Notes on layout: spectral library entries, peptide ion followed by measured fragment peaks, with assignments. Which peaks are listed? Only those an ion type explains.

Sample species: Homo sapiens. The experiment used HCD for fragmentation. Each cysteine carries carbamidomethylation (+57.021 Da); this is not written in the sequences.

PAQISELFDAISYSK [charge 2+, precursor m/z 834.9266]
101.072   32 imm Q
102.056   8 imm E
120.081   44 imm F
129.103   20 y1-H2O
130.087   10 y1-NH3
136.076   36 imm Y
141.102   24 a2
147.113   22 y1
169.097   25 b2
173.129   13 internal IS-CO
183.113   4 internal IS-H2O
187.071   4 internal DA
200.103   9 internal AQ
201.124   16 internal IS
214.155   11 internal QI-CO
215.140   6 internal EL-CO
217.081   7 internal SE
234.146   14 y2
242.150   7 internal QI
243.134   4 internal EL
269.161   9 a3
297.156   100 b3
312.155   5 internal ISE-H2O
330.167   9 internal ISE
382.246   9 a4
397.203   8 y3
410.242   17 b4
484.241   25 y4
497.270   5 b5
597.321   7 y5
626.313   8 b6
668.360   11 y6
739.398   4 b7
741.875   6 y13-H2O++
742.381   6 y13-NH3++
783.391   10 y7
825.931   4 precursor-H2O++
826.429   5 precursor-H2O++ 13C
930.457   19 y8
1001.491   5 b9
1043.540   15 y9
1072.542   4 b10
1172.585   9 y10
1259.617   41 y11
1372.711   21 y12
1483.729   4 y13-NH3
1500.751   4 y13
1571.799   5 y14
Probability correct: 0.99

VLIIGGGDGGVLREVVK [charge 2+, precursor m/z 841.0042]
102.056   10 imm E
129.103   21 y1-H2O
130.087   14 y1-NH3
143.119   5 internal IG-CO
147.113   25 y1
171.114   7 internal IG
185.165   38 a2
199.181   20 internal LI-CO
201.124   13 internal EV-CO
213.160   100 b2
227.176   10 internal LI
228.135   6 internal IGG
229.120   6 internal EV
246.181   11 y2
326.244   61 b3
411.337   5 a4
439.332   5 b4
621.843   14 y13++
668.886   6 b14++
678.386   34 y14++
734.930   27 y15++
791.472   8 y16++
956.593   21 y9
1128.637   11 y11
1185.670   14 y12
1242.681   58 y13
1355.767   28 y14
1435.815   5 b15
1468.852   7 y15
Probability correct: 0.99

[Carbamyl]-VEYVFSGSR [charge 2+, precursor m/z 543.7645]
120.081   11 imm F
136.076   51 imm Y
143.082   51 b1
158.093   7 y1-NH3
175.119   18 y1
207.113   11 internal FS-CO
235.108   5 internal FS
235.144   12 internal YV-CO
244.130   2 a2
244.141   4 y2-H2O
245.124   2 y2-NH3
263.139   4 internal YV
265.118   5 internal EY-CO
272.124   50 b2
293.114   4 internal EY
302.147   5 y3-NH3
319.173   9 y3
388.194   5 y4-H2O
389.177   7 y4-NH3
392.182   5 internal EYV
406.204   25 y4
407.193   6 a3
435.187   14 b3
535.265   5 y5-H2O
536.248   9 y5-NH3
553.273   100 y5
634.334   4 y6-H2O
652.341   62 y6
815.405   73 y7
926.438   9 y8-H2O
944.447   47 y8
Probability correct: 0.99